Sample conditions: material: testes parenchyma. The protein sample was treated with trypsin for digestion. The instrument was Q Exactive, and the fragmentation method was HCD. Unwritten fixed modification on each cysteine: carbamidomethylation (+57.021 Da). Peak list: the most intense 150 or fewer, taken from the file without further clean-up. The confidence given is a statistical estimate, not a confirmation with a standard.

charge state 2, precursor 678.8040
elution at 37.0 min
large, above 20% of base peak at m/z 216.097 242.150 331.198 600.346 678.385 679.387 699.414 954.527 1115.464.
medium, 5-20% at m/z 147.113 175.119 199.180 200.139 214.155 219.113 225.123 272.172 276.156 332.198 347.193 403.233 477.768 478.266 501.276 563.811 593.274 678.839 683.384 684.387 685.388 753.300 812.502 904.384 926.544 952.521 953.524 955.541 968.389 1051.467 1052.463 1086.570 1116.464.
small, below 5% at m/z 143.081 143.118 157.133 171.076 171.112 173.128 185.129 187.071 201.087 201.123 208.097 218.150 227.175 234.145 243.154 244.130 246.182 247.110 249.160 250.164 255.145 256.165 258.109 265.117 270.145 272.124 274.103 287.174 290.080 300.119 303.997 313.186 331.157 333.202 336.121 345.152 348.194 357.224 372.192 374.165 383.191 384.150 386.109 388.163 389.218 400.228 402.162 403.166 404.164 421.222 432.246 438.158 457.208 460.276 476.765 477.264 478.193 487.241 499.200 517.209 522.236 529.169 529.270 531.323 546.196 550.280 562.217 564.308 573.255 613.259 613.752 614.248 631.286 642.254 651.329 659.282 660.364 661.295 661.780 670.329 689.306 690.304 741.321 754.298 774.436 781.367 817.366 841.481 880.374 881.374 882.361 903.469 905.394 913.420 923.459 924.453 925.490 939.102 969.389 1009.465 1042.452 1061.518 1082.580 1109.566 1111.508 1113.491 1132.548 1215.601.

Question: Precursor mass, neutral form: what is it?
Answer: From (m/z − 1.00728) × 2 we get 1355.593 Da.

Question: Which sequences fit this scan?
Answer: IQFSQCGDVM(+15.99)R 99%

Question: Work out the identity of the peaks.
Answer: 242.150 b2; 1115.464 y9; 1051.467 y9-CH4SO; 1116.464 y9 iso1; 968.389 y8; 1052.463 y9-CH4SO iso1; 225.123 b2-NH3; 593.274 y5; 753.300 y6; 175.119 y1; 214.155 a2; 613.259 y10-H2O^2+; 421.222 y3; 881.374 y7; 969.389 y8 iso1; 817.366 y7-CH4SO; 689.306 y6-CH4SO; 614.248 y10-NH3^2+ iso1; 529.270 y5-CH4SO; 243.154 b2 iso1; 389.218 b3; 613.752 y10-NH3^2+; 754.298 y6 iso1; 357.224 y3-CH4SO; 372.192 b3-NH3; 690.304 y6-CH4SO iso1
Probable co-eluting peptide: AAECNIVVTQPR (2+, m/z 679.35): 143.081 b2; 272.124 b3; 272.172 y2; 400.228 y3; 501.276 y4; 546.196 b5; 600.346 y5; 659.282 b6; 699.414 y6; 812.502 y7; 926.544 y8; 1086.570 y9